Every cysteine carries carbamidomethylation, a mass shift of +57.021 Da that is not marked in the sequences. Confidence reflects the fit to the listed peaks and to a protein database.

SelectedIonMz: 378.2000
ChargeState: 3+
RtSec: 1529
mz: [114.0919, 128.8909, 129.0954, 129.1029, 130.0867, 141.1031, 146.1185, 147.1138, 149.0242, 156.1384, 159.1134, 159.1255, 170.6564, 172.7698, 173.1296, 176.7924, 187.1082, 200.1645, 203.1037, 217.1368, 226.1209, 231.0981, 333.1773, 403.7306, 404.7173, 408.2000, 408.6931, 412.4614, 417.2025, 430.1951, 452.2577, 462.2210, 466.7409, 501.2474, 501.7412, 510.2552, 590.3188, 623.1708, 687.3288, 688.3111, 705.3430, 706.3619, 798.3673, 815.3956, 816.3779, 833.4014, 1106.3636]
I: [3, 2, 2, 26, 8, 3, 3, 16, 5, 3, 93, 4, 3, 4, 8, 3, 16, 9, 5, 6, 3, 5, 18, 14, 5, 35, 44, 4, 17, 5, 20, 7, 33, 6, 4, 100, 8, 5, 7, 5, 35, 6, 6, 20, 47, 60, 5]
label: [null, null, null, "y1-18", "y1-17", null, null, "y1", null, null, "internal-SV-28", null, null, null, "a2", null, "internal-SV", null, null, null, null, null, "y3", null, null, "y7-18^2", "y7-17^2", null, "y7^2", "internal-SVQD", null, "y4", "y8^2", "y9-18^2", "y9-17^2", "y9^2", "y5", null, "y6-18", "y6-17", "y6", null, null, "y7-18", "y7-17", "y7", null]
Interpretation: ISVQDKEGEK (prob. 0.99)
Theoretical neutral mass: 1131.5772 Da; Mass error: +0.9 ppm; Explained intensity: 83%; Taxon: Homo sapiens; Neutral mass: 1131.578 Da; Residues whose order the peaks leave open: G8-E9

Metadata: Sample source (organism): Homo sapiens. How were the ions fragmented? By HCD.